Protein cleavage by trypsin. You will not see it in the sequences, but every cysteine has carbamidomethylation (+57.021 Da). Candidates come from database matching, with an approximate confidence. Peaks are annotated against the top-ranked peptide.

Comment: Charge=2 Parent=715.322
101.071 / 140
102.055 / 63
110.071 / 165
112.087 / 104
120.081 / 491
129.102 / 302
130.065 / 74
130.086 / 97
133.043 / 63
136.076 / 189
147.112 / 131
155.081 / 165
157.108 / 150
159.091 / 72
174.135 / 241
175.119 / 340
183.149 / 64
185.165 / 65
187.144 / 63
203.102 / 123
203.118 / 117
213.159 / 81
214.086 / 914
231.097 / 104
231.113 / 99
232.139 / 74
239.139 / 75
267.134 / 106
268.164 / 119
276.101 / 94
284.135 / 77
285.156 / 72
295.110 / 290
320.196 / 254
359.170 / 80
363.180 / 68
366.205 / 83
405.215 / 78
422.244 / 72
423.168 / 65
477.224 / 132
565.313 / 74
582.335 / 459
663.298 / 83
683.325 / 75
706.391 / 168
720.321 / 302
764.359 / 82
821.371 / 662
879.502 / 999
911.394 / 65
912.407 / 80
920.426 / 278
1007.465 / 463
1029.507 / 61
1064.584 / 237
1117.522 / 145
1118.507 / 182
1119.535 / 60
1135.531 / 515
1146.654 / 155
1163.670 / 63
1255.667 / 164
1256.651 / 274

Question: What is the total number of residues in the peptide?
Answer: 12 amino acid residues.

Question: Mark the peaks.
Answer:
| m/z | ion |
|---|---|
| 175.119 | y1 |
| 232.139 | y2 |
| 363.180 | y3 |
| 477.224 | y4 |
| 663.298 | y5 |
| 720.321 | y6 |
| 821.371 | y7 |
| 920.426 | y8 |
| 1007.465 | y9 |
| 1135.531 | y10 |
| 295.110 | b2 |
| 423.168 | b3 |
| 157.108 | y1-H2O |
| 1117.522 | y10-H2O |
| 1118.507 | y10-NH3 |
| 231.113 | b2-CH4SO |
| 359.170 | b3-CH4SO |
| 683.325 | precursor-CH4SO++ |
| 101.071 | Q immonium |
| 112.087 | R-NH3 immonium |
| 120.081 | F immonium |
| 159.091 | W immonium |

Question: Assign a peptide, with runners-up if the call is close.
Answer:
- FM[Oxidation]QSVTGWNMGR - near certain, 99%

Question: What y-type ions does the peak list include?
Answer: y1, y2, y3, y4, y5, y6, y7, y8, y9 and y10.